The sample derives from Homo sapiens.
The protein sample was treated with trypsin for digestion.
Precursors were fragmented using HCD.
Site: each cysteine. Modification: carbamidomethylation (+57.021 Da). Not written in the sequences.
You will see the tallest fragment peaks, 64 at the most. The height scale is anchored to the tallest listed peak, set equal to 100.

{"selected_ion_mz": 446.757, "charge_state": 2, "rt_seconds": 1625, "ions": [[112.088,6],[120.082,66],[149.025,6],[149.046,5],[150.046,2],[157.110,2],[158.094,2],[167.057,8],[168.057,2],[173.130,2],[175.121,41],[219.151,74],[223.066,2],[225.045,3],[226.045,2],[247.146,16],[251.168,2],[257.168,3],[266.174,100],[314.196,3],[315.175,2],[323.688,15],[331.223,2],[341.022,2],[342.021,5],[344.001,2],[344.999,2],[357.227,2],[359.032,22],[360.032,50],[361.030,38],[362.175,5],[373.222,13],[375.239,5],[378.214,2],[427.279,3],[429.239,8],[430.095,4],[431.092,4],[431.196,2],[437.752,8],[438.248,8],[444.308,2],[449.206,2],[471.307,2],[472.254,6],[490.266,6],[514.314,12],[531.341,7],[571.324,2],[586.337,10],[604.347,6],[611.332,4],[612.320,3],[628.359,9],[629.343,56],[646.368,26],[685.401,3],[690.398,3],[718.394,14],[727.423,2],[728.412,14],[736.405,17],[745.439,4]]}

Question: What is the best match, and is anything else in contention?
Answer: FVDSLRR
Probability correct: 0.90
Lower-ranked matches: FVDSIRR (0.10)
The sequence fits with Ile and with Leu.

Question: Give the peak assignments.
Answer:
175.121 → y1
331.223 → y2
444.308 → y3
531.341 → y4
266.174 → y4^2
646.368 → y5
323.688 → y5^2
745.439 → y6
373.222 → y6^2
247.146 → b2
362.175 → b3
449.206 → b4
718.394 → b6
157.110 → y1-H2O
158.094 → y1-NH3
314.196 → y2-NH3
427.279 → y3-NH3
514.314 → y4-NH3
257.168 → y4-H2O^2
628.359 → y5-H2O
629.343 → y5-NH3
315.175 → y5-NH3^2
727.423 → y6-H2O
728.412 → y6-NH3
431.196 → b4-H2O
219.151 → a2
690.398 → a6
437.752 → precursor-H2O^2
438.248 → precursor-NH3^2
357.227 → internal SLR
472.254 → internal DSLR
112.088 → immonium R-NH3
120.082 → immonium F

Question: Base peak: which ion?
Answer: The peak at m/z 266.174 is the ion y4^2, which here means the last 4 residues (SLRR), charge 2+.

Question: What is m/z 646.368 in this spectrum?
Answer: At m/z 646.368 the ion is y5, which denotes the last 5 residues (DSLRR), charge 1+.

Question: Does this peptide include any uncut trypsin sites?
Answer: 1, after R6.

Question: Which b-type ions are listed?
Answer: b2, b3, b4 and b6.